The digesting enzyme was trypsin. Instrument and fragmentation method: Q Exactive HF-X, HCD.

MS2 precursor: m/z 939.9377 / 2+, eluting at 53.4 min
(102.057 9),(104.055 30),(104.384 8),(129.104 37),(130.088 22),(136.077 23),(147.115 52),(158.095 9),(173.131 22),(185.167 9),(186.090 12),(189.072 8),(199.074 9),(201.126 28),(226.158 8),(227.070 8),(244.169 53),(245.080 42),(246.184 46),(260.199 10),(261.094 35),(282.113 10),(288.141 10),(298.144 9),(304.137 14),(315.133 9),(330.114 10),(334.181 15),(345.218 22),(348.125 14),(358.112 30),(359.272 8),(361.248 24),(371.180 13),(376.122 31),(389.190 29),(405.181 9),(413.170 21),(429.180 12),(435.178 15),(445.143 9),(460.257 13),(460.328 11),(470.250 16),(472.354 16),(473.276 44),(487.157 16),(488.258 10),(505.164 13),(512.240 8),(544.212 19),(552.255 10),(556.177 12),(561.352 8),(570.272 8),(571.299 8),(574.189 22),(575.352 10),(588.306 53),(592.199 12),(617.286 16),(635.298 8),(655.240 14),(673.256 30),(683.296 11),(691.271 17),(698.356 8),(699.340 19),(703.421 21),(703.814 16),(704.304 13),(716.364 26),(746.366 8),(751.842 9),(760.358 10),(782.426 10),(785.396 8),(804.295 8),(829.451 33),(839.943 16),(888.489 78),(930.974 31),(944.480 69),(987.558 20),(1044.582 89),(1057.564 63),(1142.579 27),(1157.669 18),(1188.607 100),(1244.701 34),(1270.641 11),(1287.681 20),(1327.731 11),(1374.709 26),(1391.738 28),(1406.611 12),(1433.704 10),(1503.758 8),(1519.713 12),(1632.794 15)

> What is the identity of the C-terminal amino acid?
That is lysine (K).

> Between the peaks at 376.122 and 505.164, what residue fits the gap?
The interval measures 129.042 and matches glutamate (E), residue mass 129.043.

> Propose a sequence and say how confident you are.
EDMESVMLDIQN[+0.9840]GATPK
Probability correct: 99%

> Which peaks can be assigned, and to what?
102.057 (a1) | 104.055 (immonium M) | 129.104 (y1-H2O) | 130.088 (y1-NH3) | 147.115 (y1) | 226.158 (y2-H2O) | 227.070 (b2-H2O) | 244.169 (y2) | 245.080 (b2) | 261.094 (int(ME)) | 345.218 (y3) | 348.125 (a3) | 358.112 (b3-H2O) | 376.122 (b3) | 473.276 (y5) | 487.157 (b4-H2O) | 505.164 (b4) | 574.189 (b5-H2O) | 588.306 (y6) | 592.199 (b5) | 673.256 (b6-H2O) | 691.271 (b6) | 698.356 (y7-H2O) | 699.340 (y7-NH3) | 716.364 (y7) | 804.295 (b7-H2O) | 829.451 (y8) | 944.480 (y9) | 1057.564 (y10) | 1188.607 (y11) | 1270.641 (y12-NH3) | 1287.681 (y12) | 1374.709 (y13) | 1406.611 (b12) | 1503.758 (y14)

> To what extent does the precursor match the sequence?
theoretical_mz=939.9266; error=+11.8 ppm.

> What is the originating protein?
ABC transporter permease/substrate binding protein (KIJ07_03280, A0ABS7V255, Leuconostoc gelidum), residues 533 to 549.

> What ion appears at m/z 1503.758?
m/z 1503.758 is due to y14, that is, the last 14 residues (ESVMLDIQNGATPK), charge 1+.

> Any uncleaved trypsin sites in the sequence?
Missed sites: 0.